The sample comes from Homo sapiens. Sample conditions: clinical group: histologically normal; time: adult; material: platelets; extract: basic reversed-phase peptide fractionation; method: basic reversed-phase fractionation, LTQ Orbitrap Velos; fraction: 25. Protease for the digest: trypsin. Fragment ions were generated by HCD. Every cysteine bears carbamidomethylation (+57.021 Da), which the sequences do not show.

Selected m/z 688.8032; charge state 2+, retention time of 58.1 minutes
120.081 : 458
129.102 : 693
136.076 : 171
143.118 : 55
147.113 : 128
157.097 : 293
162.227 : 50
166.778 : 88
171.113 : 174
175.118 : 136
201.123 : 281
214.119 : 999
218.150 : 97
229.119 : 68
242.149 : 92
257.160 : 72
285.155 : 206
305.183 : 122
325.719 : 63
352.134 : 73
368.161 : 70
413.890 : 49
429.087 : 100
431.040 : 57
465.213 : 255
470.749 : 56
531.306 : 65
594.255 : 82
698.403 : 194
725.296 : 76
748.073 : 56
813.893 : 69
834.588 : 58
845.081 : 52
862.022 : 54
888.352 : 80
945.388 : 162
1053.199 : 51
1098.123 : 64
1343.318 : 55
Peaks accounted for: {"immonium F": 120.081, "a1": 129.102, "immonium Y": 136.076, "y1": 147.113, "b1": 157.097, "y2-NH3": 201.123, "b2": 214.119, "y2": 218.150, "a3": 257.160, "b3": 285.155, "y3": 305.183, "internal-GYM": 352.134, "internal-FGY": 368.161, "y4": 465.213, "y5": 594.255, "y6": 725.296, "y7": 888.352, "y8": 945.388}
Possible peptides:
- [Carbamyl]-IGAFGYMECSAK 99%
Elemental formula: C59H89N15O19S2
Theoretical neutral mass: 1375.5901 Da
Error: +1.3 ppm
Matched intensity: 72%
Organism: Homo sapiens
Observed mass: 1375.592 Da